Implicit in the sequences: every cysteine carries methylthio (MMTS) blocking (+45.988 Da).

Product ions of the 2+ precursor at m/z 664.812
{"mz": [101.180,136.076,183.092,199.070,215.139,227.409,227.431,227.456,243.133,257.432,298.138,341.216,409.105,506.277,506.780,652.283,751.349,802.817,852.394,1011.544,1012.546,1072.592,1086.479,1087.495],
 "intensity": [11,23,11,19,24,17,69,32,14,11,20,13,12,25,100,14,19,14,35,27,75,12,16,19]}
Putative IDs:
- ELAYTVCQEVK	0.90
PTMs: only the fixed ones | Molecular formula: C57H93N13O19S2 | Theoretical neutral mass: 1327.6152 Da | Bonds covered: 4 of 10 | Protein: Tryptophan--tRNA ligase, mitochondrial (WARS2, Q9UGM6) | Species: Homo sapiens | Residues the ladder does not order: E1-L2, A3-Y4, C7-K11
What each peak is: 136.076 Imm-Y | 215.139 a2 | 243.133 b2 | 652.283 y5 | 751.349 y6 | 852.394 y7 | 1086.479 y9

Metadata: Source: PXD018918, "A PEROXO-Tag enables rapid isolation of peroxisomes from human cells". Sample origin: Homo sapiens. The sample: strain: HEK293T; material: whole-cell lysate; extract: none (whole-cell digest); pool: Control-PEROXO and HA-PEROXO cells combined, high pH fractionated. Peptides were produced with trypsin as the protease. Tandem mass spectra were obtained on Q Exactive HF-X.